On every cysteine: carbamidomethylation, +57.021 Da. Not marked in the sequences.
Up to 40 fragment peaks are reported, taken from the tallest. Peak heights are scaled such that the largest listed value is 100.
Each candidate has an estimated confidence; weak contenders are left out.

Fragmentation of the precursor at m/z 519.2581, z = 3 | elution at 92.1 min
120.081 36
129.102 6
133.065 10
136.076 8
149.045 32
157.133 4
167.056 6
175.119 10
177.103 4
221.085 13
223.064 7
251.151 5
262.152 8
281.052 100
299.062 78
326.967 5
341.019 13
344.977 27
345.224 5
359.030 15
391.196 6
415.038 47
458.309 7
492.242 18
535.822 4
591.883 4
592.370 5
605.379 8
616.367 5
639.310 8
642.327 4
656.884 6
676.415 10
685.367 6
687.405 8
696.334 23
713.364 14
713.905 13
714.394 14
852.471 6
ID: IHLYDAFGFTESR, 0.99
Chemical formula: C72H102N18O21
Precursor error: +3.7 ppm
Explained intensity: 24%
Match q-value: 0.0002
Species: Mycobacterium tuberculosis
Precursor neutral mass: 1554.752 Da
Peak assignments: {"120.081": "F immonium", "136.076": "Y immonium", "175.119": "y1", "251.151": "b2", "262.152": "y2", "391.196": "y3", "492.242": "y4", "639.310": "y5", "642.327": "b5", "685.367": "a6", "696.334": "y6", "713.364": "b6"}

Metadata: The sample was taken from Mycobacterium tuberculosis H37Rv. Peptides were produced with trypsin as the protease. Mass spectrometer: Orbitrap Eclipse.